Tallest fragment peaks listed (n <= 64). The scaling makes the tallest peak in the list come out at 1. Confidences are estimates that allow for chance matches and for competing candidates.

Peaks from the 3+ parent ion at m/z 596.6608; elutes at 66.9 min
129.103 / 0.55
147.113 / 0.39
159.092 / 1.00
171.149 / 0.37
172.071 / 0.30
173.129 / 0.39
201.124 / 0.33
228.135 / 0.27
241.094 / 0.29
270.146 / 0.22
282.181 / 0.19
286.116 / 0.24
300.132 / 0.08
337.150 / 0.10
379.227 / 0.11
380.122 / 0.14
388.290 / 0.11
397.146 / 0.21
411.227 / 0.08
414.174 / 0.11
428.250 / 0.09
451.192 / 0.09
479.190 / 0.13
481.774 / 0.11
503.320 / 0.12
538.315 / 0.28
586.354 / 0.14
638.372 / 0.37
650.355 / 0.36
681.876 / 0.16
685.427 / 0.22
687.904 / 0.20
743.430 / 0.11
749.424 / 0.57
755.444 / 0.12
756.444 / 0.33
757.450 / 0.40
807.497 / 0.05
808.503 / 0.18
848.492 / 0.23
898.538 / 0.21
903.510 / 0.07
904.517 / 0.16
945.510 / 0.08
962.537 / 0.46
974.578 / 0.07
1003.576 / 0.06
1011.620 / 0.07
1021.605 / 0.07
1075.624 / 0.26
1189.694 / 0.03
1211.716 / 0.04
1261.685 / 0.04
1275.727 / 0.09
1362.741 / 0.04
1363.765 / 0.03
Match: GGGNQVSLLNVVM[Oxidation]DLKK (confidence 99%)
Formula: C76H134N22O25S | Precursor error: -0.3 ppm | Intensity explained: 61% | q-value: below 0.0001 | From protein: Chromodomain-helicase-DNA-binding protein 4 (Chd4, Q6PDQ2) | Residues: 994-1010
Fragment ions: y1-H2O (129.103), y1 (147.113), b3 (172.071), int(SL-CO) (173.129), int(SL) (201.124), int(QV) (228.135), b4 (286.116), int(GNQ) (300.132), y3 (388.290), b5-NH3 (397.146), b5 (414.174), int(QVSL) (428.250), y8^2 (481.774), y4 (503.320), y9^2 (538.315), y5-CH4SO (586.354), y11^2 (638.372), y5 (650.355), y6-CH4SO (685.427), y12^2 (687.904), y13-NH3^2 (743.430), y6 (749.424), y7 (848.492), y8-CH4SO (898.538), y8-NH3 (945.510), y8 (962.537), y9-CH4SO (1011.620), y9 (1075.624), y11 (1275.727)

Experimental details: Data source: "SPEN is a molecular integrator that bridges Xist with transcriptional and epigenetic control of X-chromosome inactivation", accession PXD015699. Organism of origin: Mus musculus. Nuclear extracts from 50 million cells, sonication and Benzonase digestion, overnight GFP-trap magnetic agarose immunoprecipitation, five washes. Experimental condition: material: nuclear extract; extract: GFP-trap immunoprecipitate. The digest was prepared with trypsin. Measured on Q Exactive HF-X (HCD).